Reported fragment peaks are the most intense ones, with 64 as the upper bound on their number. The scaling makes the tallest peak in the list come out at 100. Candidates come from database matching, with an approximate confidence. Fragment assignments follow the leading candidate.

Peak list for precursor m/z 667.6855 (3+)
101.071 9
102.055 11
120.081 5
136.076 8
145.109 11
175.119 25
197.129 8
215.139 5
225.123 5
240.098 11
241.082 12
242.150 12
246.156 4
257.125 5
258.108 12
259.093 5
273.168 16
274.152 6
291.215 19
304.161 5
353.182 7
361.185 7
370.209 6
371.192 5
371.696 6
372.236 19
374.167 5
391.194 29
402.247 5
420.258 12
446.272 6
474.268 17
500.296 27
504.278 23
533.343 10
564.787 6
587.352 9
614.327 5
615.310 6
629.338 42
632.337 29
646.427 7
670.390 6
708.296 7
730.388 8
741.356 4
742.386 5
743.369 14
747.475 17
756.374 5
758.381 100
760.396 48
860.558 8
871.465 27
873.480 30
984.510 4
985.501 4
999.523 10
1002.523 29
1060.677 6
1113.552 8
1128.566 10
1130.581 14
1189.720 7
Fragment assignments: 175.119 (y1), 304.161 (y2), 391.194 (y3), 504.278 (y4), 632.337 (y5), 760.396 (y6), 873.480 (y7), 1002.523 (y8), 1130.581 (y9), 273.168 (b1), 372.236 (b2), 500.296 (b3), 629.338 (b4), 758.381 (b5), 871.465 (b6), 999.523 (b7), 1128.566 (b8), 374.167 (y3-NH3), 614.327 (y5-H2O), 615.310 (y5-NH3), 742.386 (y6-H2O), 743.369 (y6-NH3), 371.696 (y6-H2O 2+), 984.510 (y8-H2O), 985.501 (y8-NH3), 1113.552 (y9-NH3), 741.356 (b5-NH3), 730.388 (a5), 240.098 (int. QE-H2O), 241.082 (int. EE-H2O), 242.150 (int. IQ), 257.125 (int. QQ), 258.108 (int. QE), 259.093 (int. EE), 353.182 (int. EIQ-H2O), 370.209 (int. LQQ), 371.192 (int. EIQ), 101.071 (imm(Q)), 102.055 (imm(E)), 145.109 (intact tag)
Assignment: [+144.1021]-QVQEEIQELQQISER
Confidence: firm
Competing matches: none in contention
PTMs: an iTRAQ 4-plex tag on the N-terminus; Precursor mass error: +2.5 ppm; Intensity explained: 77%; Backbone bonds with an ion: 14 of 14; Protein's organism: Mus musculus; Neutral mass: 2000.035 Da

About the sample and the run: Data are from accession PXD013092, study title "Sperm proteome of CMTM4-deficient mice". The sample derives from Mus musculus. Sample conditions: material: sperm; itraq mix: Cmtm4 knockout and wild type. The peptides come from proteins digested with trypsin. Run on Q Exactive.